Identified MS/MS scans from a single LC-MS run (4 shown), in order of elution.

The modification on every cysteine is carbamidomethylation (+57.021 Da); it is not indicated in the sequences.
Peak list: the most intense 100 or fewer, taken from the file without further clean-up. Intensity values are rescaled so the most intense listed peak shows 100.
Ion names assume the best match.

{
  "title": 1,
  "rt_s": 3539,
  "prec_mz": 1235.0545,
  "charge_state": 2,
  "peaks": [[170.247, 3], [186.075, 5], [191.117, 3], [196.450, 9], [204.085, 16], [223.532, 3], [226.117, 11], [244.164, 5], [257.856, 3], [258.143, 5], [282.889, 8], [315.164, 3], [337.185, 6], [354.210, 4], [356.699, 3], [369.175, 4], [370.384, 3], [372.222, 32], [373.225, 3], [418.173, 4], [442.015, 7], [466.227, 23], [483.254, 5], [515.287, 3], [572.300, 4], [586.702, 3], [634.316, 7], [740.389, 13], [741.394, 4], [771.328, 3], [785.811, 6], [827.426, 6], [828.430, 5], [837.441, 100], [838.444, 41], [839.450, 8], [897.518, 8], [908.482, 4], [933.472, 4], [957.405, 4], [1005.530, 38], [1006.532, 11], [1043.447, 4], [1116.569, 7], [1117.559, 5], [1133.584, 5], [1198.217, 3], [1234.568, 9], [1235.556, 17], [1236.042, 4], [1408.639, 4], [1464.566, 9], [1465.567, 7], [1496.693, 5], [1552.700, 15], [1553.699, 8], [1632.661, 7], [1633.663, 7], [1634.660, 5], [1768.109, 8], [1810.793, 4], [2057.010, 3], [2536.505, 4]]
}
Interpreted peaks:
| m/z | ion |
|---|---|
| 372.222 | y3 |
| 572.300 | y5 |
| 740.389 | y7 |
| 837.441 | y8 |
| 908.482 | y9 |
| 1005.530 | y10 |
| 1133.584 | y11 |
| 1408.639 | y13 |
| 1552.700 | y15 |
| 1464.566 | b13 |
| 1632.661 | b15 |
| 258.143 | y2-NH3 |
| 354.210 | y3-H2O |
| 483.254 | y4-H2O |
| 1116.569 | y11-NH3 |
| 771.328 | b7-H2O |
| 1043.447 | b10-H2O |
| 226.117 | internal QP |
| 337.185 | internal APPA |
| 369.175 | internal PAAE |
| 418.173 | internal GLSC |
| 466.227 | internal PPAAE |
| 373.225 | y3 isotope |
| 741.394 | y7 isotope |
| 838.444 | y8 isotope |
| 839.450 | y8 2nd isotope |
| 1006.532 | y10 isotope |
| 1465.567 | b13 isotope |
| 1553.699 | y15 isotope |
| 1633.663 | b15 isotope |
| 1634.660 | b15 2nd isotope |
Leading candidate: LGLSCEEQGSCDQPAPPAAEPQK
ID confidence: highly likely
Modifications: only the fixed ones
Molecular formula: C101H161N29O39S2
Calculated monoisotopic mass: 2468.0948 Da
Cleavages seen: 9 of 22

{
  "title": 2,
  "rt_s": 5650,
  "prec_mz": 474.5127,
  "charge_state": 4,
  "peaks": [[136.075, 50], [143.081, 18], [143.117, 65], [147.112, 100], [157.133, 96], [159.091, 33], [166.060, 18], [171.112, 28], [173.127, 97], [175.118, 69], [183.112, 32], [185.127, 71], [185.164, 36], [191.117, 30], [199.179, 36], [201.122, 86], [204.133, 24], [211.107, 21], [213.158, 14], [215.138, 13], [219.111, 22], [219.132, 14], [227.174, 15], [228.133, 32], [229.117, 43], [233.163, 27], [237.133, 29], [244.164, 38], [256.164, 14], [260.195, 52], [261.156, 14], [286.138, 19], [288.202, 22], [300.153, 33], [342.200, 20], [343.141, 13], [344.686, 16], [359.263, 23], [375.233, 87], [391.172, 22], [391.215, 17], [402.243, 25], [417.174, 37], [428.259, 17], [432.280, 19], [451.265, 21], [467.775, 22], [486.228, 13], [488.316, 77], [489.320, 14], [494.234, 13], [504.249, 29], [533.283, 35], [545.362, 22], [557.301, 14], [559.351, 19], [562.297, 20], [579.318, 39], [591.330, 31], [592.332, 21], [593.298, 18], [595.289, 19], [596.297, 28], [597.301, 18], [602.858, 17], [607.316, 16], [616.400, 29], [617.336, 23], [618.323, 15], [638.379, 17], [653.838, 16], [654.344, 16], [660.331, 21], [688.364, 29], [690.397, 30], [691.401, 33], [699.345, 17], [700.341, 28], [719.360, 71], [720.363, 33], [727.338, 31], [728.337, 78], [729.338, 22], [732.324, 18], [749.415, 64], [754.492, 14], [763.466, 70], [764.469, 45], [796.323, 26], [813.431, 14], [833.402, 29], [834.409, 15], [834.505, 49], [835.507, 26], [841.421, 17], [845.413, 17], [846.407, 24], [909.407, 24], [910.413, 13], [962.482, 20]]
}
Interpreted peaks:
| m/z | ion |
|---|---|
| 147.112 | y1 |
| 260.195 | y2 |
| 359.263 | y3 |
| 962.482 | y8 |
| 213.158 | b2 |
| 607.316 | b5 |
| 813.431 | y7-H2O |
| 185.164 | a2 |
| 579.318 | a5 |
Leading candidate: IVHQEVVKMEEDVVLK
ID confidence: highly likely
Modifications: none
Molecular formula: C84H143N21O26S
Calculated monoisotopic mass: 1894.0234 Da
Cleavages seen: 6 of 15
Probably mixed in: IAFAITAIK (2+, m/z 474.30): b2 185.127, y4 432.280, y5 545.362, y6 616.400, y7 763.466, y8 834.505

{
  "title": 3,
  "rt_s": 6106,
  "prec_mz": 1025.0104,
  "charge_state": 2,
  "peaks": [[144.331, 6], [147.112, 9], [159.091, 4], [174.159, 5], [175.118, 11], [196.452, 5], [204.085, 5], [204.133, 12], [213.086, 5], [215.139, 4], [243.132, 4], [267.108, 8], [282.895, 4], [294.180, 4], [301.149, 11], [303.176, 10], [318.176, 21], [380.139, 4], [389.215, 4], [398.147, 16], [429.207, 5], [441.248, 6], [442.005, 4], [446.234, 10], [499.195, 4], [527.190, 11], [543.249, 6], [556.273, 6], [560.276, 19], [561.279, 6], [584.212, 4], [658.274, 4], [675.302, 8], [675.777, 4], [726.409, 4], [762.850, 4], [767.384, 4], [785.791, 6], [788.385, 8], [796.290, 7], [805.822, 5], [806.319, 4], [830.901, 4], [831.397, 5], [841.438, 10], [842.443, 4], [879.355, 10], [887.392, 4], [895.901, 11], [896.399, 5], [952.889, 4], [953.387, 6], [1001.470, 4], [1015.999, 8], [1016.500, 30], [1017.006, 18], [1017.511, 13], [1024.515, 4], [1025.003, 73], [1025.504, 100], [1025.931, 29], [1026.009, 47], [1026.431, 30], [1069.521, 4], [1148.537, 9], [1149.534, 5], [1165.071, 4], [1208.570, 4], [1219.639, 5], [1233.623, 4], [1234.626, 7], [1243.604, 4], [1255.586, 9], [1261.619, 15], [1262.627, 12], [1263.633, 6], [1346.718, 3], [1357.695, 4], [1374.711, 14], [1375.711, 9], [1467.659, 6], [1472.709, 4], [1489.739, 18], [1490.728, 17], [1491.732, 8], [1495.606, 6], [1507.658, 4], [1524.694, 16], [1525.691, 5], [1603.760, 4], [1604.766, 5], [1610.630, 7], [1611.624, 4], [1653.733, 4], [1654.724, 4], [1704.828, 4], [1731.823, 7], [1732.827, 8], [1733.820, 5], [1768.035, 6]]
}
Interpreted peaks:
| m/z | ion |
|---|---|
| 147.112 | y1 |
| 204.133 | y2 |
| 318.176 | y3 |
| 389.215 | y4 |
| 446.234 | y5 |
| 560.276 | y6 |
| 675.302 | y7 |
| 788.385 | y8 |
| 1208.570 | y11 |
| 243.132 | b2 |
| 726.409 | b6 |
| 841.438 | b7 |
| 1001.470 | b8 |
| 1148.537 | b9 |
| 1261.619 | b10 |
| 1374.711 | b11 |
| 1489.739 | b12 |
| 1603.760 | b13 |
| 830.901 | b14^2+ |
| 1731.823 | b15 |
| 301.149 | y3-NH3 |
| 429.207 | y5-NH3 |
| 543.249 | y6-NH3 |
| 658.274 | y7-NH3 |
| 1243.604 | b10-H2O |
| 1472.709 | b12-NH3 |
| 215.139 | a2 |
| 1233.623 | a10 |
| 1015.999 | prec-H2O^2+ |
| 1016.500 | prec-NH3^2+ |
| 1025.003 | prec^2+ |
| 561.279 | y6 isotope |
| 831.397 | b14^2+ isotope |
| 842.443 | b7 isotope |
| 1017.006 | prec-NH3^2+ isotope |
| 1017.511 | prec-NH3^2+ 2nd isotope |
| 1025.504 | prec^2+ isotope |
| 1026.009 | prec^2+ 2nd isotope |
| 1149.534 | b9 isotope |
| 1262.627 | b10 isotope |
| 1263.633 | b10 2nd isotope |
| 1375.711 | b11 isotope |
| 1604.766 | b13 isotope |
| 1732.827 | b15 isotope |
| 1733.820 | b15 2nd isotope |
Leading candidate: ELLVRDDCFILDNGANGK
ID confidence: almost certain
Modifications: only the fixed ones
Molecular formula: C87H141N25O30S
Calculated monoisotopic mass: 2047.9997 Da
Cleavages seen: 13 of 17

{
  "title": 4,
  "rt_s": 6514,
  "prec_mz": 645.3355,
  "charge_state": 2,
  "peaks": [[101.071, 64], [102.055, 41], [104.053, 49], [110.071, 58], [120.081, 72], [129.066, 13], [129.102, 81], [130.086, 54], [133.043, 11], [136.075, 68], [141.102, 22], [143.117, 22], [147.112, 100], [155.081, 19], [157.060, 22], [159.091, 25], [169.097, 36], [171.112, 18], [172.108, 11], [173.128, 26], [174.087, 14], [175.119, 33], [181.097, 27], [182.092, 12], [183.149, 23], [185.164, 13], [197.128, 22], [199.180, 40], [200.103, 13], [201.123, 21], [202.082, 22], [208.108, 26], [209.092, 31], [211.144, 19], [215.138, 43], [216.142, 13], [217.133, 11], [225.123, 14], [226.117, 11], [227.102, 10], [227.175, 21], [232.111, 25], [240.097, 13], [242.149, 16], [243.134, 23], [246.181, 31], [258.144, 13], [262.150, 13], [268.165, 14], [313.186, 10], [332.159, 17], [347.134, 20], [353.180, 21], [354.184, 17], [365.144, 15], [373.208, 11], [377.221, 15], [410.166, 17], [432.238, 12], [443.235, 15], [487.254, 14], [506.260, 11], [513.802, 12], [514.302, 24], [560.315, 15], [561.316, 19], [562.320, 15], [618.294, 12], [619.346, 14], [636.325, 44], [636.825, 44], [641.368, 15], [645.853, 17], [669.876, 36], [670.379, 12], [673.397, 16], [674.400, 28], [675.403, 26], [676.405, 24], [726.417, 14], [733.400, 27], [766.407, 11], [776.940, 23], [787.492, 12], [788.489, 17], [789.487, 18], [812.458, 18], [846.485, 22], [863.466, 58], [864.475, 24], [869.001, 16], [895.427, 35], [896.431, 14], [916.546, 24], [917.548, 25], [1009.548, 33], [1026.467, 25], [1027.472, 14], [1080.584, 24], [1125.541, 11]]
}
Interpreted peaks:
| m/z | ion |
|---|---|
| 147.112 | y1 |
| 246.181 | y2 |
| 377.221 | y3 |
| 506.260 | y4 |
| 619.346 | y5 |
| 766.407 | y6 |
| 863.466 | y7 |
| 432.238 | y7^2+ |
| 226.117 | b2 |
| 129.102 | y1-H2O |
| 130.086 | y1-NH3 |
| 208.108 | b2-H2O |
| 209.092 | b2-NH3 |
| 410.166 | b4-NH3 |
| 895.427 | b8-H2O |
| 1026.467 | b9-H2O |
| 1125.541 | b10-H2O |
| 101.071 | a1 |
| 636.325 | prec-H2O^2+ |
| 487.254 | internal PFLE |
| 618.294 | internal PFLEM |
| 102.055 | imm E |
| 104.053 | imm M |
| 120.081 | imm F |
| 636.825 | prec-H2O^2+ isotope |
| 864.475 | y7 isotope |
| 896.431 | b8-H2O isotope |
| 1027.472 | b9-H2O isotope |
Leading candidate: QPSNPFLEMVK
ID confidence: highly likely
Modifications: none
Molecular formula: C58H92N14O17S
Calculated monoisotopic mass: 1288.6486 Da
Cleavages seen: 8 of 10

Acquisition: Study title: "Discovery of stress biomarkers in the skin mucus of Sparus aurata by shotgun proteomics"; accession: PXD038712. Sampled organism(s): Sparus aurata. Conditions of this sample: material: skin mucus; treatment: hypoxia. Protease used: trypsin. Spectra from Q Exactive.